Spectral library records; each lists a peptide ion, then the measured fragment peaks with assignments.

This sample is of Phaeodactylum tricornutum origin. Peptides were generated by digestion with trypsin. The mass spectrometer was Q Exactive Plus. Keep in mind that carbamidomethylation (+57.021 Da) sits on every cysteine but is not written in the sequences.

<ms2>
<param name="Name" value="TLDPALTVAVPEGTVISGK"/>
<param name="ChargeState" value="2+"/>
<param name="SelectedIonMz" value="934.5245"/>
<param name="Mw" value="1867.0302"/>
<x>129.102 130.086 136.076 141.102 143.117 147.112 159.091 169.096 175.118 183.148 186.124 187.144 201.123 204.134 213.086 215.139 216.098 218.059 226.118 228.134 244.092 282.180 284.124 289.096 291.166 315.130 330.166 365.217 367.162 383.230 385.171 403.140 404.249 457.185 464.286 466.228 480.244 484.240 485.182 498.254 502.210 503.320 535.325 544.310 553.330 579.310 593.331 597.324 611.337 661.388 691.377 712.380 869.472 887.481 959.535 986.549 1057.591 1152.566 1156.658 1157.676 1253.605 1257.698 1366.690 1370.799</x>
<height>0.190 0.041 0.207 0.078 0.101 0.104 0.066 0.234 0.180 0.040 0.079 0.170 0.110 0.089 0.075 0.121 0.092 0.078 0.039 0.042 0.163 0.238 0.224 0.105 0.110 0.089 0.159 0.177 0.038 0.141 0.036 0.101 0.138 0.041 0.107 0.066 0.128 0.084 0.105 0.110 0.118 0.064 0.082 0.328 0.082 0.087 0.043 0.138 0.081 0.095 0.098 0.037 0.081 1.000 0.063 0.235 0.317 0.039 0.169 0.047 0.163 0.276 0.106 0.040</height>
<ann>"y1-H2O" "y1-NH3" "" "internal-PA-CO" "" "y1" "" "internal-PA" "" "" "y2-H2O" "a2" "internal-TV" "y2" "internal-DP" "b2" "" "" "" "" "" "internal-PAL" "internal-DPA" "" "y3" "" "b3" "" "" "internal-PALT" "internal-PEGT" "" "y4" "" "" "" "b5-H2O" "internal-PEGTV" "" "b5" "" "y5" "" "" "internal-PALTVA" "" "b6-H2O" "internal-PEGTVI" "b6" "y7" "" "b7" "y9-H2O" "y9" "" "y10" "y11" "" "y12" "" "" "y13" "" "y14"</ann>
</ms2>
Est. probability: 0.99